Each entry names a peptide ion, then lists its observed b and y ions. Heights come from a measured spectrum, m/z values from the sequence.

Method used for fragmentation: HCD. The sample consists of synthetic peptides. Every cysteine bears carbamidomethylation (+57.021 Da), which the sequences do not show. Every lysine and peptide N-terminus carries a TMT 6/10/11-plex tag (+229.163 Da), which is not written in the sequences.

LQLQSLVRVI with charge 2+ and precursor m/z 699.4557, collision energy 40
-----
584.374(100) <b8²⁺>
471.313(82) <b2>
343.254(79) <b1>
799.488(60) <b5>
1055.657(49) <y9>
712.456(41) <b4>
912.572(38) <b6>
814.515(26) <y7>
927.599(26) <y8>
686.456(21) <y6>
231.170(19) <y2>
1011.640(18) <b7>
387.271(16) <y3>
486.340(12) <y4>
633.908(11) <b9²⁺>
599.424(9) <y5>
132.102(4) <y1>
-----

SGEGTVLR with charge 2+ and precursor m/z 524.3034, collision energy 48
-----
175.119(100) <y1>
661.335(47) <b5>
560.288(33) <b4>
503.266(20) <b3>
545.341(16) <y5>
760.404(11) <b6>
374.224(10) <b2>
288.203(9) <y2>
317.202(9) <b1>
731.405(7) <y7>
387.271(3) <y3>
-----

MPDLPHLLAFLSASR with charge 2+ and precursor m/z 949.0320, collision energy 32
-----
361.211(100) <b1>
573.290(90) <b3>
1536.853(67) <y14>
1211.690(52) <y11>
1324.774(47) <y12>
686.374(26) <b4>
768.930(16) <y14²⁺>
609.349(12) <b9²⁺>
751.410(10) <y7>
573.831(8) <b8²⁺>
606.348(8) <y11²⁺>
864.494(8) <y8>
977.578(8) <y9>
175.119(7) <y1>
682.884(7) <b10²⁺>
920.486(7) <b6>
517.289(6) <b7²⁺>
557.822(6) <y10²⁺>
680.373(5) <y6>
783.427(5) <b5>
1033.570(5) <b7>
1114.637(5) <y10>
1146.654(5) <b8>
420.220(4) <y4>
533.304(4) <y5>
-----

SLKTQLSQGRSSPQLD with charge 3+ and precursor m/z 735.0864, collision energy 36
-----
508.829(100) <b5²⁺>
565.371(50) <b6²⁺>
608.887(40) <b7²⁺>
979.065(40) <b14²⁺>
317.202(35) <b1>
394.276(35) <b3²⁺>
247.129(30) <y2>
444.800(30) <b4²⁺>
472.240(30) <y4>
1074.517(30) <y10>
672.916(25) <b8²⁺>
430.286(20) <b2>
1187.601(20) <y11>
701.427(15) <b9²⁺>
866.510(15) <b12²⁺>
887.486(15) <y14²⁺>
944.029(15) <y15²⁺>
134.045(10) <y1>
1416.708(10) <y13>
779.477(5) <b10²⁺>
822.994(5) <b11²⁺>
915.036(5) <b13²⁺>
1315.660(5) <y12>
-----

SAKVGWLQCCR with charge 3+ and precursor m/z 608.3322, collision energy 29
-----
600.879(100) <b7²⁺>
664.908(77) <b8²⁺>
544.337(74) <b6²⁺>
422.786(35) <b4²⁺>
451.297(34) <b5²⁺>
373.252(29) <b3²⁺>
824.939(26) <b10²⁺>
175.119(24) <y1>
623.239(20) <y4>
744.924(20) <b9²⁺>
979.424(20) <y7>
753.897(18) <y10²⁺>
736.323(16) <y5>
495.180(12) <y3>
922.402(11) <y6>
317.202(10) <b1>
1078.492(9) <y8>
388.239(7) <b2>
335.150(6) <y2>
-----

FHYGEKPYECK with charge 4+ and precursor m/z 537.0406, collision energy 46
-----
514.298(100) <b2>
377.239(93) <b1>
536.306(43) <y2>
376.276(33) <y1>
665.349(24) <y3>
257.652(18) <b2²⁺>
367.695(18) <b4²⁺>
925.465(17) <y5>
828.412(15) <y4>
432.216(10) <b5²⁺>
610.845(8) <b6²⁺>
734.382(8) <b4>
863.425(8) <b5>
339.184(7) <b3²⁺>
677.361(7) <b3>
407.566(5) <b6³⁺>
641.865(4) <y6²⁺>
734.897(2) <y8²⁺>
-----

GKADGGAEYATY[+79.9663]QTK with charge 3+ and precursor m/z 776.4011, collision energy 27
-----
415.760(100) <b4²⁺>
689.872(52) <b10²⁺>
572.822(42) <b8²⁺>
654.353(39) <b9²⁺>
740.396(27) <b11²⁺>
949.459(20) <y5>
376.276(16) <y1>
475.233(15) <y5²⁺>
477.323(15) <y2>
605.382(15) <y3>
848.412(13) <y4>
1020.496(13) <y6>
1497.682(13) <y11>
510.752(9) <y6²⁺>
1183.560(9) <y7>
508.300(8) <b7²⁺>
592.284(8) <y7²⁺>
925.940(8) <b13²⁺>
861.911(7) <b12²⁺>
472.782(5) <b6²⁺>
830.514(4) <b4>
322.728(3) <b2²⁺>
1144.636(3) <b8>
-----

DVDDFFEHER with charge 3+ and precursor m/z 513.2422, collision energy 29
-----
674.319(100) <b4>
570.263(56) <y4>
821.388(54) <b5>
717.331(42) <y5>
441.220(37) <y3>
432.704(26) <y6²⁺>
359.169(24) <y5²⁺>
559.292(22) <b3>
221.114(12) <y3²⁺>
490.217(11) <y7²⁺>
304.162(10) <y2>
175.119(9) <y1>
968.456(9) <b6>
444.266(7) <b2>
1097.499(6) <b7>
285.635(5) <y4²⁺>
617.783(4) <b8²⁺>
682.304(4) <b9²⁺>
864.400(3) <y6>
345.197(2) <b1>
597.265(2) <y9²⁺>
979.427(2) <y7>
-----

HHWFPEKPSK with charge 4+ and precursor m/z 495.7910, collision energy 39
-----
572.361(100) <y6²⁺>
504.288(62) <b2>
367.229(46) <b1>
560.361(30) <y3>
345.687(23) <b3²⁺>
459.313(21) <y4²⁺>
645.895(20) <y7²⁺>
252.648(13) <b2²⁺>
523.834(9) <y5²⁺>
419.222(8) <b4²⁺>
376.276(6) <y1>
463.308(5) <y2>
690.367(4) <b3>
280.684(3) <y3²⁺>
381.909(3) <y6³⁺>
738.934(1) <y8²⁺>
837.436(1) <b4>
-----

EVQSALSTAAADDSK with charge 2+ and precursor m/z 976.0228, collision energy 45
-----
359.213(100) <b1>
586.340(39) <b3>
458.281(38) <b2>
463.308(33) <y2>
673.372(33) <b4>
744.409(21) <b5>
376.276(12) <y1>
578.335(11) <y3>
857.493(8) <b6>
693.362(4) <y4>
764.399(4) <y5>
835.436(3) <y6>
944.525(3) <b7>
906.473(2) <y7>
1007.521(1) <y8>
1094.553(1) <y9>
-----

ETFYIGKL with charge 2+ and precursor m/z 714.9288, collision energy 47
-----
359.213(100) <b1>
460.260(86) <b2>
607.329(78) <b3>
546.381(52) <y3>
770.392(43) <b4>
659.465(16) <y4>
489.360(12) <y2>
822.529(6) <y5>
883.476(6) <b5>
940.498(4) <b6>
-----

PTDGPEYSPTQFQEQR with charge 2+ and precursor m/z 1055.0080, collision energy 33
-----
543.298(100) <b3>
1566.718(22) <y13>
303.178(16) <y2>
1033.506(13) <y8>
1076.510(11) <b8>
175.119(9) <y1>
600.319(9) <b4>
826.414(9) <b6>
428.271(8) <b2>
989.478(8) <b7>
1120.538(5) <y9>
1283.601(5) <y10>
707.347(3) <y5>
1509.697(3) <y12>
432.220(2) <y3>
560.279(2) <y4>
835.406(2) <y6>
1274.610(2) <b10>
1402.669(2) <b11>
1549.737(2) <b12>
-----

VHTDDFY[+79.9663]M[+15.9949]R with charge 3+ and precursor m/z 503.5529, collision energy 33
-----
341.690(100) <b4²⁺>
466.298(98) <b2>
399.203(94) <b5²⁺>
233.652(70) <b2²⁺>
329.239(48) <b1>
284.176(39) <b3²⁺>
565.184(25) <y3>
827.279(25) <y5>
712.252(22) <y4>
472.737(16) <b6²⁺>
942.306(16) <y6>
175.119(13) <y1>
594.252(11) <b7²⁺>
322.154(10) <y2>
797.399(10) <b5>
356.630(8) <y4²⁺>
682.372(5) <b4>
1043.354(5) <y7>
414.143(4) <y5²⁺>
522.181(4) <y7²⁺>
567.345(3) <b3>
471.657(2) <y6²⁺>
590.710(2) <y8²⁺>
667.770(2) <b8²⁺>
283.096(1) <y3²⁺>
-----